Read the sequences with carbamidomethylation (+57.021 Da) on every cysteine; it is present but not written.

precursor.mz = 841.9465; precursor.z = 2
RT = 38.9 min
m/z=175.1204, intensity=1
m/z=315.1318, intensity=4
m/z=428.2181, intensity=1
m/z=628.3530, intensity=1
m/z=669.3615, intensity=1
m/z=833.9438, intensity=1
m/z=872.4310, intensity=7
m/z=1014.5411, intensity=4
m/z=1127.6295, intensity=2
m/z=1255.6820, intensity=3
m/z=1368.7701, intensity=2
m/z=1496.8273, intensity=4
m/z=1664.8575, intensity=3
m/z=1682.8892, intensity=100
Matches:
1. GEQIQLK(me)GTVYNYR - probable, 90%
Modifications: methylation on K7 | Chemical formula: C75H119N21O23 | Precursor error: -0.2 ppm | Protein: Complement C5 (C5, P01031) | Precursor neutral mass: 1681.878 Da | Residues the ladder does not order: G1-E2, G8-Y13
Peak annotations:
175.1204	y(1)
872.4310	y(7)
1014.5411	y(8)
1127.6295	y(9)
1255.6820	y(10)
628.3530	y(10)(2+)
1368.7701	y(11)
1496.8273	y(12)
315.1318	b(3)
428.2181	b(4)
669.3615	b(6)
1682.8892	parent

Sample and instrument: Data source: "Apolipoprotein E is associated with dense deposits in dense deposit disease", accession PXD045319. The origin of the sample is Homo sapiens. Experimental condition: material: laser-microdissected glomeruli (FFPE kidney biopsy); clinical group: dense deposit disease. Digest: trypsin.